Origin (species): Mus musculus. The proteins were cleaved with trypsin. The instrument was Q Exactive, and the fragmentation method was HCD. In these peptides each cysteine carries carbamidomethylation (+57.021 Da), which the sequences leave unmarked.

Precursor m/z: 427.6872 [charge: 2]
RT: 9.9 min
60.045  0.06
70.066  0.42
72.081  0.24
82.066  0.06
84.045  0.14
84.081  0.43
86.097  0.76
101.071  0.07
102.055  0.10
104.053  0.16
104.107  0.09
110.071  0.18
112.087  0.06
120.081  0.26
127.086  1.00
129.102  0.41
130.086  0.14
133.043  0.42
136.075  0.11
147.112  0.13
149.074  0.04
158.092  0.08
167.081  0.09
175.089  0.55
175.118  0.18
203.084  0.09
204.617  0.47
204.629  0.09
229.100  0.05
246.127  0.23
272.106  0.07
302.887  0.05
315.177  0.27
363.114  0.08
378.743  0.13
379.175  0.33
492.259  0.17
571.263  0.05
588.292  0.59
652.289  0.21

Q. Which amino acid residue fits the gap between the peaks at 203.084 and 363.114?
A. Spacing 160.030 -> cysteine (C) with carbamidomethylation, residue mass 160.031.

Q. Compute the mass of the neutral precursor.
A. Computed: 853.360 Da. Method: (m/z − 1.00728) × 2.

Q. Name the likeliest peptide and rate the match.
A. {"AMCIGM(+15.99)R": 0.98}

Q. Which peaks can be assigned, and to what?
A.
mz,ion
175.12,y_1 +R
379.18,y_3 +GM(+15.99)
492.26,y_4 +I
652.29,y_5 +C
203.08,b_2 +AM
363.11,b_3 +C
158.09,y_1-NH3
315.18,y_3-CH4SO
588.29,y_5-CH4SO
175.09,a_2
86.10,imm(L/I)
104.05,imm(M)
112.09,imm(R-NH3)
133.04,imm(C(cam))